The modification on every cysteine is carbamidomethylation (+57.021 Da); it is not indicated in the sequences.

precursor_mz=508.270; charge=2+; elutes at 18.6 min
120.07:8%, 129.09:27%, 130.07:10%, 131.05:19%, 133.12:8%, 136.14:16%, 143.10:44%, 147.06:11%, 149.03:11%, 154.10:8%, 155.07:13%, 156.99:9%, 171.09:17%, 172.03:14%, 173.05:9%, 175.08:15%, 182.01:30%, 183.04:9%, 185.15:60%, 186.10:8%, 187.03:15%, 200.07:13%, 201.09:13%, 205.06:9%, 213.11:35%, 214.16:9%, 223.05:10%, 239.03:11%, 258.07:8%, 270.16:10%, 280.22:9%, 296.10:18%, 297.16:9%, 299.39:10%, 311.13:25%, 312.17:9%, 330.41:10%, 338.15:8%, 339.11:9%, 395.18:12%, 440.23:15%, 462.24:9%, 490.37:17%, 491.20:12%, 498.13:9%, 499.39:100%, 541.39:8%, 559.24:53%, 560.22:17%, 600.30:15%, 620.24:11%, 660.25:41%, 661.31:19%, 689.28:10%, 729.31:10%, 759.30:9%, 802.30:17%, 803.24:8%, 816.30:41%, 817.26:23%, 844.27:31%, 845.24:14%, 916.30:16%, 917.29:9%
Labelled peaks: 175.08 y1 +R | 462.24 y3 +TW | 559.24 y4 +P | 280.22 y4++ | 660.25 y5 +T | 759.30 y6 +V | 816.30 y7 +G | 200.07 b2 +QA | 156.99 y1-H2O | 182.01 b2-H2O | 239.03 b3-H2O | 338.15 b4-H2O | 339.11 b4-NH3 | 440.23 b5-NH3 | 499.39 parent-H2O++ | 560.22 y4 isotope | 661.31 y5 isotope | 817.26 y7 isotope
First choice: QAGVTPTWR
Posterior probability: 99%
Elemental formula: C45H70N14O13
Theoretical neutral mass: 1014.5247 Da
Source protein: Kielin/chordin-like protein (KCP, Q6ZWJ8)
Protein positions: 1466-1474

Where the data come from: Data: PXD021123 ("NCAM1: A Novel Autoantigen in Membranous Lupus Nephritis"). The sample analysed here came from Homo sapiens. Recorded for this sample: material: frozen kidney biopsy tissue; extract: IgG co-immunoprecipitation (protein G beads). Digestion: trypsin. Instrument used: Orbitrap Fusion Lumos. Fragment masses are of low resolution, good to about 0.5 m/z.